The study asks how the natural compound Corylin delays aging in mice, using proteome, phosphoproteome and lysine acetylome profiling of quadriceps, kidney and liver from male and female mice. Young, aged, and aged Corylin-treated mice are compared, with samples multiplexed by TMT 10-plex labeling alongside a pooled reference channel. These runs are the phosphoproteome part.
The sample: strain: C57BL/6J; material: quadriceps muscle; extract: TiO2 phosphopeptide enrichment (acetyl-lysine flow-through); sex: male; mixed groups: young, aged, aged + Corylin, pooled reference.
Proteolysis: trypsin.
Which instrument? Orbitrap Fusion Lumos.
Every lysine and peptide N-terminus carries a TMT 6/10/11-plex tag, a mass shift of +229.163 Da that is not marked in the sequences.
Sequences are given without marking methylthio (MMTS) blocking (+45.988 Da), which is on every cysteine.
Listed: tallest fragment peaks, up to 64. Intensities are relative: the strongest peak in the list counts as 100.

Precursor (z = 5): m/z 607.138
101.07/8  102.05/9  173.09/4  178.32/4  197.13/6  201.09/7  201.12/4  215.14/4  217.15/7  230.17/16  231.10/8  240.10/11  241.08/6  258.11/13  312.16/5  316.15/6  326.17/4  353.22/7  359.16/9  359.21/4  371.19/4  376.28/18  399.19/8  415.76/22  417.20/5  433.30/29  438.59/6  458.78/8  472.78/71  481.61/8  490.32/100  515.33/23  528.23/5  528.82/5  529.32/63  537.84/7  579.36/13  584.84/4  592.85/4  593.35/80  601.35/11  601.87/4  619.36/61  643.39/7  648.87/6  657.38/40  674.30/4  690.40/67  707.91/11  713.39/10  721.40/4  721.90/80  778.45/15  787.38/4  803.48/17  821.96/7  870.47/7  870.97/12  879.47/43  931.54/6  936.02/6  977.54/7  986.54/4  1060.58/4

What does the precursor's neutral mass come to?
A neutral mass of 3030.654 Da follows from (m/z − 1.00728) × 5.

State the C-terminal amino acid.
Lysine, symbol K.

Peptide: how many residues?
Residue count: 21.

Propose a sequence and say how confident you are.
ENKNLQQEISDLTEQIAEGGK 99%

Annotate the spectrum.
490.32 is y3; 721.90 is b8++; 593.35 is b6++; 472.78 is b4++; 690.40 is y5; 529.32 is b5++; 619.36 is y4; 879.47 is b11++; 657.38 is b7++; 433.30 is y2; 415.76 is b3++; 376.28 is y1; 803.48 is y6; 230.17 is tag ion; 778.45 is b9++; 258.11 is int QE; 870.97 is b11-NH3++; 240.10 is int QE-H2O; 601.35 is y4-H2O; 713.39 is b8-NH3++; 359.16 is int TEQ; 102.05 is immonium E; 231.10 is int TE; 101.07 is immonium Q; 217.15 is y2++; 821.96 is b10++; 870.47 is b11-H2O++; 977.54 is b13-H2O++; 201.09 is int AE; 936.02 is b12++; 931.54 is y7; 197.13 is int LT-H2O; 316.15 is int ISD; 648.87 is b7-NH3++; 417.20 is int SDLT; 584.84 is b6-NH3++; 201.12 is int IS; 173.09 is int AE-CO; 359.21 is b1; 1060.58 is y8; 371.19 is int QEI; 986.54 is b13++; 215.14 is int LT

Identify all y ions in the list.
y1, y2, y3, y4, y5, y6, y7 and y8.

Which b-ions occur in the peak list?
b1, b3, b4, b5, b6, b7, b8, b9, b10, b11, b12 and b13.

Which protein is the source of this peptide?
Myosin-2 (Myh2, G3UW82), residues 1508 to 1528 (not unique: other genes encoding it, 3).